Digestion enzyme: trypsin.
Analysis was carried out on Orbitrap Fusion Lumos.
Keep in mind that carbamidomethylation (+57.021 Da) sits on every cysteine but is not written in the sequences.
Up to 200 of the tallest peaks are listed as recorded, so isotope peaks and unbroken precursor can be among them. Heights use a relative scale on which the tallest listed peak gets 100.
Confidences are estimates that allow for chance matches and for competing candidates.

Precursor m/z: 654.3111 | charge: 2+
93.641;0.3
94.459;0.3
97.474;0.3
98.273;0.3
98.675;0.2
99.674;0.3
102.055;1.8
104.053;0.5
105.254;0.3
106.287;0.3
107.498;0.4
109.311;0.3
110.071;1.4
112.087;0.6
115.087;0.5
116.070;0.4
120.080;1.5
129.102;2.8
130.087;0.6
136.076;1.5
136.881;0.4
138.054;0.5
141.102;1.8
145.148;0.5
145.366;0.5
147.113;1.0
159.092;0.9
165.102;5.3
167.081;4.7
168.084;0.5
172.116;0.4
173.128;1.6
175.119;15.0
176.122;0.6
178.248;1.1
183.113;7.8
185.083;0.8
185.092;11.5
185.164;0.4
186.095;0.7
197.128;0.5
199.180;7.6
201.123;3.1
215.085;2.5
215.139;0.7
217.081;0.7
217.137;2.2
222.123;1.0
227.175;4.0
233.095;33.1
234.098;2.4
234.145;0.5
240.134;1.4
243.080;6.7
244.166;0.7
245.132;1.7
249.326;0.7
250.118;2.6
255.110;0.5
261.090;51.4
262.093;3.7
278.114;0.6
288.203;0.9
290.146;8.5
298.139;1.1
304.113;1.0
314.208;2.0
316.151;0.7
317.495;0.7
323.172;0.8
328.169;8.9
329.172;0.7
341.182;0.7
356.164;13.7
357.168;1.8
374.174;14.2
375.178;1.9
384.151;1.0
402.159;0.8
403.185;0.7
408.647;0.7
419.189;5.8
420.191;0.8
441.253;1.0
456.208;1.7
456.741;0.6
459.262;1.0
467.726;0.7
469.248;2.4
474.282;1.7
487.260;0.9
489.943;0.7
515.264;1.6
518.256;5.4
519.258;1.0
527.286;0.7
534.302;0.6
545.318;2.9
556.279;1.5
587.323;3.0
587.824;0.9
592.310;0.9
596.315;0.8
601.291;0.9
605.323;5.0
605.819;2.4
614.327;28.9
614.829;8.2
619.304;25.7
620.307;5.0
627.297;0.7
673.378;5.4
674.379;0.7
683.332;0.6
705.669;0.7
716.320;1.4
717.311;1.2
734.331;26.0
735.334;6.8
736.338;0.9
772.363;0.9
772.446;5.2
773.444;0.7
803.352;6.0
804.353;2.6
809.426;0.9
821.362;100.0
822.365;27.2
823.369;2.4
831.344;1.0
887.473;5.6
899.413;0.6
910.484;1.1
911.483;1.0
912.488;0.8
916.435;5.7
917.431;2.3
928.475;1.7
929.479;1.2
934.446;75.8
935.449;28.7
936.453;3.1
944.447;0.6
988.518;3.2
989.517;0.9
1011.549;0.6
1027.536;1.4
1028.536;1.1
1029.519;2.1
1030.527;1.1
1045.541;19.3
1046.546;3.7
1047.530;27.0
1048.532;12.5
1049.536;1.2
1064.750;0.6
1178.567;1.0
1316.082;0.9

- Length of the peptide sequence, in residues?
  Number of residues: 11.

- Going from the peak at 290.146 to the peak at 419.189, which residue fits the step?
  Subtraction gives 129.043, which matches the residue mass of glutamate (E) (129.043).

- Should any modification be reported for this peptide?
  Negative.

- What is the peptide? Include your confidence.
  EMILSDTVEDR
Certainty: high, 99%

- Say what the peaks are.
  102.055: a1
104.053: imm M
112.087: imm R-NH3
173.128: int(LS-CO)
175.119: y1
176.122: y1 13C
183.113: int(LS-H2O)
199.180: int(IL-CO)
201.123: int(LS)
217.081: int(DT)
217.137: int(MI-CO)
227.175: int(IL)
233.095: a2
234.098: a2 13C
243.080: b2-H2O
245.132: int(MI)
261.090: b2
262.093: b2 13C
290.146: y2
298.139: int(LSD-H2O)
304.113: int(SDT)
314.208: int(ILS)
316.151: int(LSD)
356.164: b3-H2O
357.168: b3-H2O 13C
374.174: b3
375.178: b3 13C
402.159: y3-NH3
403.185: int(SDTV)
419.189: y3
420.191: y3 13C
459.262: a4
467.726: y8^2
469.248: b4-H2O
487.260: b4
515.264: y9-H2O^2
518.256: y4
519.258: y4 13C
556.279: b5-H2O
601.291: y5-H2O
619.304: y5
620.307: y5 13C
716.320: y6-H2O
717.311: y6-NH3
734.331: y6
735.334: y6 13C
736.338: y6 13C2
803.352: y7-H2O
804.353: y7-H2O 13C
821.362: y7
822.365: y7 13C
823.369: y7 13C2
916.435: y8-H2O
917.431: y8-H2O 13C
934.446: y8
935.449: y8 13C
936.453: y8 13C2
1029.519: y9-H2O
1030.527: y9-H2O 13C
1047.530: y9
1048.532: y9 13C
1049.536: y9 13C2
1178.567: y10

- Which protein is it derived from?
  Pyruvate, phosphate dikinase (CLI71_02495, A0A2A6EHQ0), residues 611 to 621 (shared; other genes: 11).

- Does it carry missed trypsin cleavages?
  Missed cleavages: none.